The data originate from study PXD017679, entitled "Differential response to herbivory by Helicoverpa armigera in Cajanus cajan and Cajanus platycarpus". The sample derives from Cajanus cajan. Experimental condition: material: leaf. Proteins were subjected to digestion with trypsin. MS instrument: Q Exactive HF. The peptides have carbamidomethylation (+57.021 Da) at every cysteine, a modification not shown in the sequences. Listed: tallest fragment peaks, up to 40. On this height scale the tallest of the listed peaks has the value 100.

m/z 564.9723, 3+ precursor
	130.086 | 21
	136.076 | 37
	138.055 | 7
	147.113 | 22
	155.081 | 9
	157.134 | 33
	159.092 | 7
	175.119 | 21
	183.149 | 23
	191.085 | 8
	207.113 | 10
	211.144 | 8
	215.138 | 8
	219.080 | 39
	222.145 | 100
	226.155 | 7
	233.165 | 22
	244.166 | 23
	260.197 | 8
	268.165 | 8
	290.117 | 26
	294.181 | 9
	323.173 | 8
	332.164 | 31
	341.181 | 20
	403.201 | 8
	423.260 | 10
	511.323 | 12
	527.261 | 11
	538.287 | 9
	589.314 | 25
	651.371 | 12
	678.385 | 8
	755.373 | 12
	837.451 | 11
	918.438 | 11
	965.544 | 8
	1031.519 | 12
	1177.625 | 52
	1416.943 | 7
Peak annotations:
147.113 → y1 +K
260.197 → y2 +L
423.260 → y3 +Y
538.287 → y4 +D
651.371 → y5 +I
837.451 → y6 +W
965.544 → y7 +K
1177.625 → y9 +PD
589.314 → y9 2+
332.164 → b3 +LAM(ox)
403.201 → b4 +A
130.086 → y1-NH3
268.165 → b3-CH4SO
157.134 → a2
183.149 → int. IP-CO
191.085 → int. AM(ox)-CO
211.144 → int. IP
219.080 → int. AM(ox)
290.117 → int. AM(ox)A
341.181 → int. PDK
527.261 → int. PDKW
755.373 → int. PDKWID
136.076 → Imm-Y
159.092 → Imm-W
Rank 1: LAM(ox)AIPDKWIDYLK (0.99)
Modifications: oxidation on M3
Formula: C80H125N17O21S
Theoretical neutral mass: 1691.8957 Da
Precursor mass error: -0.4 ppm
Neutral mass: 1691.895 Da
Order not shown by the fragments: L1-M3, P6-D7